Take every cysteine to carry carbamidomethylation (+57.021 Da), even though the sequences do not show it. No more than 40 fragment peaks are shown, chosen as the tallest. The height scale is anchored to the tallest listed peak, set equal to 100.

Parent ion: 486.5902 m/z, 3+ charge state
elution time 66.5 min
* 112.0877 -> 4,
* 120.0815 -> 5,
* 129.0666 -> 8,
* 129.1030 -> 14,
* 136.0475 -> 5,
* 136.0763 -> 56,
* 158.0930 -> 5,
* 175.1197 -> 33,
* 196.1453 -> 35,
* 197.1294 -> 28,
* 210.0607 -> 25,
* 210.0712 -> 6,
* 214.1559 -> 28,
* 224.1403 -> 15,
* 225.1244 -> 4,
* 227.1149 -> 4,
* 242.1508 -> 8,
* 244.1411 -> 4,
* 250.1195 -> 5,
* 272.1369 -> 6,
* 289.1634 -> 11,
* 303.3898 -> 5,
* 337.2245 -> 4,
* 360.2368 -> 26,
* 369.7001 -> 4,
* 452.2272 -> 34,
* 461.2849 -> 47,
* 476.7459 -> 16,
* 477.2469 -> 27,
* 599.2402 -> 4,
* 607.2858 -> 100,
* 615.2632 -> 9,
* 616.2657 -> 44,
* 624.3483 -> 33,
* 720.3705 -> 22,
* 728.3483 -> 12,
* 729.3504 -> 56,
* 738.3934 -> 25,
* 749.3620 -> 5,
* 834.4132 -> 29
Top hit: SRFTDINYTGKR (prob. 99%)
PTMs: none
Calculated monoisotopic mass: 1456.7423 Da
Precursor neutral mass: 1456.749 Da
Stretches of unproven order: S1-R2, F3-D5, G10-K11
Fragment annotation: b5 607.2858, imm(Y) 136.0763, y4 461.2849, y1 175.1197, y5 624.3483, b7 834.4132, y3 360.2368, y6 738.3934, b6 720.3705, imm(F) 120.0815, y1-NH3 158.0930, imm(R-NH3) 112.0877, b2 244.1411, b2-NH3 227.1149, y6 2+ 369.7001

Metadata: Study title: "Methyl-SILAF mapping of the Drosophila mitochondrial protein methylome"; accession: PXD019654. Material from Drosophila melanogaster was analysed. The digestion used trypsin. Fragmentation by HCD.